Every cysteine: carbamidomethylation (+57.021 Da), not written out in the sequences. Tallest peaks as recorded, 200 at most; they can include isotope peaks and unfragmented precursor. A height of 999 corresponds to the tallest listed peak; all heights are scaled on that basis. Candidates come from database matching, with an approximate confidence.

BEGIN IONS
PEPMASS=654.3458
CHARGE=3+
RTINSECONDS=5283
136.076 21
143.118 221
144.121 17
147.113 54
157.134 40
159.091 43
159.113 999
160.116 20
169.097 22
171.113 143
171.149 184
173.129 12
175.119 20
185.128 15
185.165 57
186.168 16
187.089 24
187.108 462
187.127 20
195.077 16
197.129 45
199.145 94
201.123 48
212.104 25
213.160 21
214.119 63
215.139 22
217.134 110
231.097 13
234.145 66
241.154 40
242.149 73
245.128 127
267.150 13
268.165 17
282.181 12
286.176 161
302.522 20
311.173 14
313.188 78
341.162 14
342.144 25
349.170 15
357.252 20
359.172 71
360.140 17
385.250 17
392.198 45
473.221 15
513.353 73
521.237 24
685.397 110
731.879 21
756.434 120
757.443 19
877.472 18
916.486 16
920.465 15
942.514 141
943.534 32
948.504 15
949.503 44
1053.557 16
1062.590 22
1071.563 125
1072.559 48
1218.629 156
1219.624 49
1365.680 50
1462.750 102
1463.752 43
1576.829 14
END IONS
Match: SVVVNPFFEWAGDRPLK [99%]
Modifications: none; Molecular formula: C93H137N23O24; Monoisotopic mass: 1960.0207 Da; Error: -2.6 ppm; Share of listed intensity explained: 73%; Cleavages seen: 13 of 16; Measured neutral mass: 1960.016 Da
Explained peaks:
a(2)	159.113
b(2)	187.108
internal VV-CO	171.149
b(3)	286.176
y(10)	1218.629
y(8)	942.514
internal PF	245.128
y(9)	1071.563
y(7)	756.434
y(6)	685.397
internal PF-CO	217.134
y(12)	1462.750
internal VV	199.145
y(4)	513.353
internal NPF	359.172
internal VN	214.119
y(1)	147.113
y(11)	1365.680
y(10) isotope	1219.624
y(9) isotope	1072.559
internal PFF	392.198
immonium W	159.091
y(12) isotope	1463.752
internal NP	212.104
internal PFFE	521.237
b(2)-H2O	169.097
y(12)++	731.879
a(2) isotope	160.116
y(3)	357.252
y(7) isotope	757.443
b(4)	385.250
b(3)-H2O	268.165
y(9)-H2O	1053.557
internal VNP	311.173
Apparently also in the isolation window: AVAAITEELLASAKEIDSK (3+, m/z 653.69): b(2) 171.113, y(2) 234.145, b(3) 242.149, b(4) 313.188, y(3) 349.170, y(9) 948.504

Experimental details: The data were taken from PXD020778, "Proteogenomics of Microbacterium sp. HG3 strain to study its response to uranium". Sample origin: Microbacterium sp. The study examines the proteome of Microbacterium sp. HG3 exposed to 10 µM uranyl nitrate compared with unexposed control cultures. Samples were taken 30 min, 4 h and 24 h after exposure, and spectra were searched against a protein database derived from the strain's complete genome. Sample details: strain: HG3. Proteins were cut into peptides with trypsin. Spectra from Q Exactive HF.